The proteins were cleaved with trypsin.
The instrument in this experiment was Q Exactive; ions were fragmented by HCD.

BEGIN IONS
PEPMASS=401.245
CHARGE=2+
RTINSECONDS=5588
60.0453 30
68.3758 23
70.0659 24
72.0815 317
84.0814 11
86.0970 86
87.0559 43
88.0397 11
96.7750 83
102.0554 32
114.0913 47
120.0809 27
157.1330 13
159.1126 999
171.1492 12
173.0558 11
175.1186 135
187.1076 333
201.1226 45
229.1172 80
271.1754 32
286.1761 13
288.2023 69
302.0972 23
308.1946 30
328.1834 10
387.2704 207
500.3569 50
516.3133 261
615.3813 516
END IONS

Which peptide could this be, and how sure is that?
SVVEVLR (prob. 99%)

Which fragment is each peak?
a1 = 60.0453; V immonium = 72.0815; L/I immonium = 86.0970; E immonium = 102.0554; a2 = 159.1126; y1 = 175.1186; b2 = 187.1076; VE-CO internal = 201.1226; VE internal = 229.1172; y2-NH3 = 271.1754; b3 = 286.1761; y2 = 288.2023; y5^2 = 308.1946; VVE internal = 328.1834; y3 = 387.2704; y4 = 516.3133; y5 = 615.3813

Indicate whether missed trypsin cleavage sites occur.
Count: 0.

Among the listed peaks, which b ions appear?
b2 and b3.